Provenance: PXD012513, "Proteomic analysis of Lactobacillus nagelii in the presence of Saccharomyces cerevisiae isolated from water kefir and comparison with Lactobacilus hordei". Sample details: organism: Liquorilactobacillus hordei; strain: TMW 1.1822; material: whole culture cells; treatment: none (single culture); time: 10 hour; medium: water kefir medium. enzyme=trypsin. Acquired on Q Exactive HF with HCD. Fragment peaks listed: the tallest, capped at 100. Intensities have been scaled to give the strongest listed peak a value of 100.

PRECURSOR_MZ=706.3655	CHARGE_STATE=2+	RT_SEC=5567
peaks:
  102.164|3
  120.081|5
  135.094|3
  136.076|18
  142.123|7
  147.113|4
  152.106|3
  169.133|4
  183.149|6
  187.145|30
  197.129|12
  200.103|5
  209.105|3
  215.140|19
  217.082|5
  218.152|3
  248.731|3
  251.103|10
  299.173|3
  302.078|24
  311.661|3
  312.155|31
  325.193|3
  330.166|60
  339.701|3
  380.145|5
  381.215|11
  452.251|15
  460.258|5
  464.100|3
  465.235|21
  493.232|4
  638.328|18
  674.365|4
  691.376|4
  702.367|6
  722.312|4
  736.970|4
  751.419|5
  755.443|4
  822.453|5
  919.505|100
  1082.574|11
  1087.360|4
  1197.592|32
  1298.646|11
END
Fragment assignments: imm(Y) (136.08), y1 (147.11), a2 (187.15), b2-H2O (197.13), b2 (215.14), internal TD (217.08), y2 (218.15), b3-H2O (312.16), b3 (330.17), internal TDY (380.15), y3 (381.22), y4 (452.25), y8++ (460.26), a4 (465.24), b4 (493.23), y5 (638.33), internal PALWAY (702.37), y6 (751.42), y7 (822.45), y8 (919.51), y9 (1082.57), y10 (1197.59), y11 (1298.65)
Proposed peptide: LTDYPALWAYAK (99%)
Mods: none | Formula: C69H98N14O18 | Error: -1.3 ppm | Matched intensity: 79% | Bond coverage: 11 of 11 | Precursor neutral mass: 1410.716 Da | Order not shown by the fragments: none